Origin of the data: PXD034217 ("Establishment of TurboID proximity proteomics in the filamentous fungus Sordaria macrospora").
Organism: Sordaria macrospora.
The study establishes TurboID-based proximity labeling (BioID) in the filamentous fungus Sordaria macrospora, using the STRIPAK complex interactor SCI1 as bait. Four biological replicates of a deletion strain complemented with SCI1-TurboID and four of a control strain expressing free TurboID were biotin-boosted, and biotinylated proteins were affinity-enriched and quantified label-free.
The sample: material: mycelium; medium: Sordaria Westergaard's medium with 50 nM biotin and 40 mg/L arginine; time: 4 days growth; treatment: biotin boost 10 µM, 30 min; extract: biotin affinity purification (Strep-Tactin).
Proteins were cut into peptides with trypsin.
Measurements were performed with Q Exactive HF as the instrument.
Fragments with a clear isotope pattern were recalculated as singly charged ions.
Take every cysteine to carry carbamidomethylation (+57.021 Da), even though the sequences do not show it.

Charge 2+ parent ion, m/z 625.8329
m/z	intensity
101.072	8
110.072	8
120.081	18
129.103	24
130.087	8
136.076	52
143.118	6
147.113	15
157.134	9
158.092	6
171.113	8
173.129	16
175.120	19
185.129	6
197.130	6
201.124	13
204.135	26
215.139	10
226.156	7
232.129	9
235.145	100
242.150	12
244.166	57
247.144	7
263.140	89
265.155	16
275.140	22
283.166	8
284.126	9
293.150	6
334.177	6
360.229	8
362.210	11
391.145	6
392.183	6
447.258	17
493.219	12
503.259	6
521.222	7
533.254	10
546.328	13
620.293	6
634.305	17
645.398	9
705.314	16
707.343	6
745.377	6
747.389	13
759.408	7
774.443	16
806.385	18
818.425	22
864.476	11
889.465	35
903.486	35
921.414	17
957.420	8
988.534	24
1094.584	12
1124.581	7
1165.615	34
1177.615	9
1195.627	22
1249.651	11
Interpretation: VYVAALTSSDPK, firm, 99%
PTMs: none | Bond coverage: 8 of 11 | Taxon: Sordaria macrospora | Order not shown by the fragments: V1-Y2, S8-D10
Matched peaks: 129.103 -> y1-H2O; 130.087 -> y1-NH3; 136.076 -> Imm-Y; 143.118 -> VA-CO internal; 147.113 -> y1; 157.134 -> AL-CO internal; 171.113 -> VA internal; 185.129 -> AL internal; 197.130 -> LT-H2O internal; 215.139 -> LT internal; 226.156 -> y2-H2O; 235.145 -> a2; 242.150 -> VAA internal; 244.166 -> y2; 263.140 -> b2; 334.177 -> YVA internal; 362.210 -> b3; 391.145 -> TSSD internal; 533.254 -> y5; 634.305 -> y6; 747.389 -> y7; 818.425 -> y8; 889.465 -> y9; 988.534 -> y10